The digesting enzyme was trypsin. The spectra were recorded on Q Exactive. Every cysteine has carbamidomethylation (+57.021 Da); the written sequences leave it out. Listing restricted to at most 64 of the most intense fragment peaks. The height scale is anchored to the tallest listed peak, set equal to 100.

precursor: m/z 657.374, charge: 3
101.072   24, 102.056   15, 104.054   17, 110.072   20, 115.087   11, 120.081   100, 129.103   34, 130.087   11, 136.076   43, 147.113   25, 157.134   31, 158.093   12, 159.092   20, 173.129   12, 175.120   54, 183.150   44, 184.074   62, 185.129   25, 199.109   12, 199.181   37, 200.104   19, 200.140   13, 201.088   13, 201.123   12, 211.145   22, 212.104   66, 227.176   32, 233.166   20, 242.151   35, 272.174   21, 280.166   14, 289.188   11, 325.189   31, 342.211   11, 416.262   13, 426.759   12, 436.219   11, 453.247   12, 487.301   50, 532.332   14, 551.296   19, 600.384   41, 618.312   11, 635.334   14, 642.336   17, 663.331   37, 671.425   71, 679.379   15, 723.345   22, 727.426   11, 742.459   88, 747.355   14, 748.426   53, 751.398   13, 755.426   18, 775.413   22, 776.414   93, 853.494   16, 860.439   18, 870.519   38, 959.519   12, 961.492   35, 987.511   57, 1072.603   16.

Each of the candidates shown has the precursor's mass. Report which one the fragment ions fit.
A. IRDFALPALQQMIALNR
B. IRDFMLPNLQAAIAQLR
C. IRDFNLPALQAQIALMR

IRDFMLPNLQAAIAQLR, labeled B.

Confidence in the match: secure
What each peak is: 101.072 is Q immonium; 104.054 is M immonium; 120.081 is F immonium; 158.093 is y1-NH3; 175.120 is y1; 325.189 is LPN internal; 416.262 is y3; 453.247 is PNLQ internal; 487.301 is y4; 600.384 is y5; 635.334 is a5; 663.331 is b5; 671.425 is y6; 742.459 is y7; 776.414 is b6; 853.494 is y8-NH3; 870.519 is y8; 959.519 is a8; 987.511 is b8